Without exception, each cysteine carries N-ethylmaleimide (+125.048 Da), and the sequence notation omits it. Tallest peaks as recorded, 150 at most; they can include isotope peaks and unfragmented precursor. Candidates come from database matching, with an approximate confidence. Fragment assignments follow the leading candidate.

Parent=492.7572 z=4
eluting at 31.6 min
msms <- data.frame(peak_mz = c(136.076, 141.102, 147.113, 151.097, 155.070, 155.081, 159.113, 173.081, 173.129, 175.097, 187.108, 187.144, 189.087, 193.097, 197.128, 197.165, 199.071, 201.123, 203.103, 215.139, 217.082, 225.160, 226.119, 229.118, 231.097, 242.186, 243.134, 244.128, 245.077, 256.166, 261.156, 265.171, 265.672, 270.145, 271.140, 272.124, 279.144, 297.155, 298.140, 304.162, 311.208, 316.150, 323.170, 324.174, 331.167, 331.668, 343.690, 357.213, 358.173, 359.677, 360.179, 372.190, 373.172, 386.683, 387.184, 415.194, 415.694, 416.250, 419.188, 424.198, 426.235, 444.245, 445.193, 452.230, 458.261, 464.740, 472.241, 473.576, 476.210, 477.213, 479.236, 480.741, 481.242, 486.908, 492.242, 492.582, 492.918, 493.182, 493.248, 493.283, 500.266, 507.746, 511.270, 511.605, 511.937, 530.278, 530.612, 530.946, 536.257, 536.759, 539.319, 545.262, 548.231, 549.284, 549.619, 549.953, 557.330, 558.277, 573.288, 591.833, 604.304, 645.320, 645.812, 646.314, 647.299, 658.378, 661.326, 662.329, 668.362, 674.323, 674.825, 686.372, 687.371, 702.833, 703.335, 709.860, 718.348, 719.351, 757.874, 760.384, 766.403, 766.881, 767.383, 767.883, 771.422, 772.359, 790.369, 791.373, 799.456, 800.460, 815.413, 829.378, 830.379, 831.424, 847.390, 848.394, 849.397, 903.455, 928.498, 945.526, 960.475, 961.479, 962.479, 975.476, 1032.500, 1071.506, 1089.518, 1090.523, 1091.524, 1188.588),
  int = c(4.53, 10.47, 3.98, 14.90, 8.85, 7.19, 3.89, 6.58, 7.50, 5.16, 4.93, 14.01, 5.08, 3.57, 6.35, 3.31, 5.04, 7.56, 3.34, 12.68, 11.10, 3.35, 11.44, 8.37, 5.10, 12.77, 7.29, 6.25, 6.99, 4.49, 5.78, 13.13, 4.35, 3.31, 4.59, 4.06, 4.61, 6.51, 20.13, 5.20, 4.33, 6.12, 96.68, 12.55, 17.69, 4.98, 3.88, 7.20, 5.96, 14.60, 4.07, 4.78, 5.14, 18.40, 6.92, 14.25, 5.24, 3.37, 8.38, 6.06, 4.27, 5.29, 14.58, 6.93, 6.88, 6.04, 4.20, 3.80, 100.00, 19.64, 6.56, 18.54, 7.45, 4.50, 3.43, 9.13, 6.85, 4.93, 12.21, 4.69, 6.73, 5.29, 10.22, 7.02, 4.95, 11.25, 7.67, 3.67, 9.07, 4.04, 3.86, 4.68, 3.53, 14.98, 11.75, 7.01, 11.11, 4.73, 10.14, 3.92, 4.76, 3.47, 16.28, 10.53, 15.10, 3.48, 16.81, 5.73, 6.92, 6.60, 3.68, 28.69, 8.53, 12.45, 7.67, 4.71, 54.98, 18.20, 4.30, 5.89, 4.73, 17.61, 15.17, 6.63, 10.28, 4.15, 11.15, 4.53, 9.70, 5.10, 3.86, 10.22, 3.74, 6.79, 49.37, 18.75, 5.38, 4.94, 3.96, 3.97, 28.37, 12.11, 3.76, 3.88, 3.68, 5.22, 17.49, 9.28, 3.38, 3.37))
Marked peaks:
  847.390 y7
  848.394 y7 isotope
  386.683 y6-H2O++
  331.167 y5++
  1089.518 y8
  661.326 y5
  415.194 y7-H2O++
  790.369 y6
  829.378 y7-H2O
  1090.523 y8 isotope
  536.257 y8-H2O++
  387.184 y6-H2O++ isotope
  424.198 y7++
  760.384 b12-H2O++
  662.329 y5 isotope
  849.397 y7 2nd isotope
  415.694 y7-H2O++ isotope
  1071.506 y8-H2O
  331.668 y5++ isotope
  545.262 y8++
  136.076 imm Y
  791.373 y6 isotope
  772.359 y6-H2O
  536.759 y8-H2O++ isotope
  147.113 y1
  830.379 y7-H2O isotope
  1091.524 y8 2nd isotope
  1188.588 y9
Call: GFWYLIVK[GG]GETEHFK, fair, 70%
Precursor neutral mass: 1967.000 Da

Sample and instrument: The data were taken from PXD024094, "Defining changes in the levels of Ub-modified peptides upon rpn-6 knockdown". Sample source (organism): Caenorhabditis elegans. Conditions of this sample: material: whole worms; genotype: wild type; time: day 5 of adulthood; extract: diGly (K-ε-GG) peptide enrichment; treatment: rpn-6 RNAi. Cleaved with trypsin. These are HCD spectra acquired on Q Exactive HF.